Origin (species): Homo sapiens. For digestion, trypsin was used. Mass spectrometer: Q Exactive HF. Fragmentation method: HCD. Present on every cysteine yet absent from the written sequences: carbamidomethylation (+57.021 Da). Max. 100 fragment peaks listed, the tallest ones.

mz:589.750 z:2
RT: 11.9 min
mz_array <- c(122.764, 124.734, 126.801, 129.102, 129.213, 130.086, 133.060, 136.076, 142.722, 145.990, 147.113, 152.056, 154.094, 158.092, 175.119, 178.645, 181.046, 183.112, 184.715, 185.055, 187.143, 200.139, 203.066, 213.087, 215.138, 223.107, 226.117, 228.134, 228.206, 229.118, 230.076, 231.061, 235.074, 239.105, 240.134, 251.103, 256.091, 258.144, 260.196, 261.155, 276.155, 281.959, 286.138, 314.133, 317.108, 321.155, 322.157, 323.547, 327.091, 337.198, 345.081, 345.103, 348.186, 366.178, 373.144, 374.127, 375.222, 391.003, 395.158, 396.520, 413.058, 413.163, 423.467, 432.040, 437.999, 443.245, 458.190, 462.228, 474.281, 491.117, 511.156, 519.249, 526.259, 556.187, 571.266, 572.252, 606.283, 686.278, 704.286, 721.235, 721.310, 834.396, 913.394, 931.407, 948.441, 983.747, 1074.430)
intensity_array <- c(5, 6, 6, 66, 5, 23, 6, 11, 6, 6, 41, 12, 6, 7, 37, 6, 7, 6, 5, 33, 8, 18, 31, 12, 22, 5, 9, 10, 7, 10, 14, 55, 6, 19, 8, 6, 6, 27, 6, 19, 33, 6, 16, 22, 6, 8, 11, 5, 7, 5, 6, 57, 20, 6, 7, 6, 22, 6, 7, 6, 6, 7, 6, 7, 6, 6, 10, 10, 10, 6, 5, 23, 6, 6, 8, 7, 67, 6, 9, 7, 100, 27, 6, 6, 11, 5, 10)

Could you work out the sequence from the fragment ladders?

Converting the precursor at m/z 589.750 (2+) to neutral mass gives 1177.485 Da.

y fragments, read from the C-terminus, starting with one water and one proton (19.018):
y1 147.113: +128.095 = K
y2 261.155: +114.042 = N
y3 348.186: +87.031 = S
y4 462.228: +114.042 = N
y5 519.249: +57.021 = G
y6 606.283: +87.034 = S
y7 721.310: +115.027 = D
y8 834.396: +113.086 = L/I
y9 948.441: +114.045 = N
Last y ion to MH+: 230.05 = a mass that would fit D + D

Here is the b series, read from the N-terminus and starting from a proton (1.007):
b2 231.061: +230.054 = a mass that would fit D + D
b3 345.103: +114.042 = N
b4 458.190: +113.087 = L/I

These singly charged ions give only part of the sequence: <gap 230.054>NLDSGNSNK. Mass does not tell L from I, so L stands for either.

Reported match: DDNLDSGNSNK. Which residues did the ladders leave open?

DD weighs 230.054, for the gap of 230.054.
Whole peptide: calculated 1177.485 Da, measured 1177.485.

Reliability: almost certain, 99%
Annotation:
* 147.11 = y1
* 261.16 = y2
* 348.19 = y3
* 462.23 = y4
* 519.25 = y5
* 606.28 = y6
* 721.31 = y7
* 834.40 = y8
* 948.44 = y9
* 231.06 = b2
* 345.10 = b3
* 458.19 = b4
* 129.10 = y1-H2O
* 130.09 = y1-NH3
* 704.29 = y7-NH3
* 931.41 = y9-NH3
* 327.09 = b3-H2O
* 556.19 = b5-NH3
* 203.07 = a2
* 317.11 = a3
* 200.14 = int. NL-CO
* 228.13 = int. NL
* 229.12 = int. LD
* 230.08 = int. DN
* 373.14 = int. GNSN
* 374.13 = int. DSGN